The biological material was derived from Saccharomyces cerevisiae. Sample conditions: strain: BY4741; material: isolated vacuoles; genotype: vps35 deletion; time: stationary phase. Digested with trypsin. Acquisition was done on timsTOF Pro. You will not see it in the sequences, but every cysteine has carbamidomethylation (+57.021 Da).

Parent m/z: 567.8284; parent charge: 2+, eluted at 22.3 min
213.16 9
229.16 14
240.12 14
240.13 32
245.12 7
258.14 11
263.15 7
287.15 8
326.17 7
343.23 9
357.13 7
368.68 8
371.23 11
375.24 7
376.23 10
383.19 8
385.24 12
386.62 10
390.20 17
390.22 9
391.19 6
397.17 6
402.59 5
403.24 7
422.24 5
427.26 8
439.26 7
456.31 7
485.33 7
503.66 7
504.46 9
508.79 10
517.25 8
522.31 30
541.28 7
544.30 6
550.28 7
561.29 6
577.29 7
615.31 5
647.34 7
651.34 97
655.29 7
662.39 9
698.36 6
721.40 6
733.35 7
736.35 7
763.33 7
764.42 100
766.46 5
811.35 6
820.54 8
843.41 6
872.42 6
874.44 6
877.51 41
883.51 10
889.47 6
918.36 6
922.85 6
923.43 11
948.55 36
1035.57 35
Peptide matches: {"VSAILEFISR": "99%"}
PTMs: none | Elemental formula: C52H87N13O15 | Theoretical neutral mass: 1133.6445 Da | Precursor error: -1.9 ppm | Matched intensity: 55% | Cleavages seen: 7 of 9 | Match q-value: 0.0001 | Protein match: Histone deacetylase complex subunit CTI6 (CTI6, Q08923) | Protein positions: 433-442
Annotated peaks:
375.24 y3
522.31 y4
651.34 y5
326.17 y5(2+)
764.42 y6
877.51 y7
439.26 y7(2+)
948.55 y8
1035.57 y9
258.14 b3
371.23 b4
245.12 y2-NH3
240.13 b3-H2O
343.23 a4
390.20 int LEF